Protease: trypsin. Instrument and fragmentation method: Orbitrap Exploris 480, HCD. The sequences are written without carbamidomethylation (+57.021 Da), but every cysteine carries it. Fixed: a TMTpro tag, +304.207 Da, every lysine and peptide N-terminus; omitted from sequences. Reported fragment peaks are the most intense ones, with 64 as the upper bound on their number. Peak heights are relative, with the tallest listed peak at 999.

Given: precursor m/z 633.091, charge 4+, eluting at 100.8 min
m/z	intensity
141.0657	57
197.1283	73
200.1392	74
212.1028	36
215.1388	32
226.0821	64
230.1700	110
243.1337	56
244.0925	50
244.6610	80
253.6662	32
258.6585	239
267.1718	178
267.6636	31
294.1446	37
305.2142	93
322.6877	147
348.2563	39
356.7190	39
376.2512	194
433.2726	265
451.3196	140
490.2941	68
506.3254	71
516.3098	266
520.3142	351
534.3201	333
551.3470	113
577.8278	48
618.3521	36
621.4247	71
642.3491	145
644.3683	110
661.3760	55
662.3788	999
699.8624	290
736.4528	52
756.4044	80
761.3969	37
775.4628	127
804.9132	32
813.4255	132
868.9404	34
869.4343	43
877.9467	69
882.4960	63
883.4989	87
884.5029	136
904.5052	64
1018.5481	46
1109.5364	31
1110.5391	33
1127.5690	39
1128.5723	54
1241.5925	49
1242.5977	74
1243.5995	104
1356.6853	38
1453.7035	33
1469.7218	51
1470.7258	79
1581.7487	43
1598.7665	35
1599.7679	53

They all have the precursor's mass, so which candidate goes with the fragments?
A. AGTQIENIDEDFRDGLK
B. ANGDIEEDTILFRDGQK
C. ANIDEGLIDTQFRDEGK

It's A: AGTQIENIDEDFRDGLK.

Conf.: 0.99
Fragment matches: 451.3196: y1 +K, 621.4247: y3 +GL, 736.4528: y4 +D, 520.3142: y6^2 +FR, 577.8278: y7^2 +D, 642.3491: y8^2 +E, 699.8624: y9^2 +D, 756.4044: y10^2 +I, 813.4255: y11^2 +N, 877.9467: y12^2 +E, 376.2512: b1 +A, 433.2726: b2 +G, 534.3201: b3 +T, 662.3788: b4 +Q, 775.4628: b5 +I, 904.5052: b6 +E, 1018.5481: b7 +N, 804.9132: y11-NH3^2, 868.9404: y12-H2O^2, 869.4343: y12-NH3^2, 516.3098: b3-H2O, 644.3683: b4-H2O, 348.2563: a1, 506.3254: a3, 215.1388: IE-CO internal, 226.0821: EN-H2O internal, 243.1337: IE internal, 244.0925: EN internal, 305.2142: cleaved tag